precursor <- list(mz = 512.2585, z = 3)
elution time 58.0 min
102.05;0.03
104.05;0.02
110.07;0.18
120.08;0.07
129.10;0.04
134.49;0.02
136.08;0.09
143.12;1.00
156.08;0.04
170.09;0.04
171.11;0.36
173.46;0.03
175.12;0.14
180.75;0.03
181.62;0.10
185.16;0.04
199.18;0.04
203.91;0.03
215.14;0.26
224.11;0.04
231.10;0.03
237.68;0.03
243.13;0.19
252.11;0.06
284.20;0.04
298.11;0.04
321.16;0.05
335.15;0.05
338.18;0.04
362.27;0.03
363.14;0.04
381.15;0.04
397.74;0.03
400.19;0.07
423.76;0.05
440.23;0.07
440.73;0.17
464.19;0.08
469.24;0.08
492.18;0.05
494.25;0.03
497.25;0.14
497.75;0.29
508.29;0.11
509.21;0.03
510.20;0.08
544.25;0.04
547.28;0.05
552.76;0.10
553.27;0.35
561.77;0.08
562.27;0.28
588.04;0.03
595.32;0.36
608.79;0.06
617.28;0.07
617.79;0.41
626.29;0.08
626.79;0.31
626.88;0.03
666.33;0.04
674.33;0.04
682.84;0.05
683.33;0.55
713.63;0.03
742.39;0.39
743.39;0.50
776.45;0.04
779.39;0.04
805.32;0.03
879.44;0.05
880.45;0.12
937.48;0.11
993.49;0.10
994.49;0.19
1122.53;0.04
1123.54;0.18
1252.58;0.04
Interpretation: AVLEEGGHFSGIYR (99%)
Elemental formula: C69H103N19O21
Monoisotopic mass: 1533.7576 Da
Mass error: -2.6 ppm
Share of listed intensity explained: 45%
Bonds covered: 10 of 13
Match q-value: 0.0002
Neutral mass: 1533.754 Da
Order not shown by the fragments: A1-V2, G11-I12
Annotation: a_2 143.12 | y_6 742.39 | b_2 171.11 | y_5 595.32 | LE-CO internal 215.14 | LE internal 243.13 | imm. H 110.07 | y_1 175.12 | y_9++ 497.25 | y_4 508.29 | y_9 993.49 | y_10-H2O++ 552.76 | imm. Y 136.08 | y_11++ 626.29 | y_10++ 561.77 | imm. F 120.08 | y_11-H2O++ 617.28 | y_7++ 440.23 | GGH internal 252.11 | y_2-NH3 321.16 | y_12++ 682.84 | y_7 879.44 | y_10 1122.53 | y_2 338.18 | EGGH internal 381.15 | y_12-NH3++ 674.33 | b_3 284.20 | imm. E 102.05

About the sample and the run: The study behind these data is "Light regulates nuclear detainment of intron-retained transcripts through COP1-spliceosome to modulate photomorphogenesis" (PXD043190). The sample was prepared from Arabidopsis thaliana. The sample: genotype: DCS3 overexpression (HA tag); treatment: immunoprecipitation bait DCS3 (HA tag). The digestion used trypsin. Setup: Orbitrap Fusion, HCD.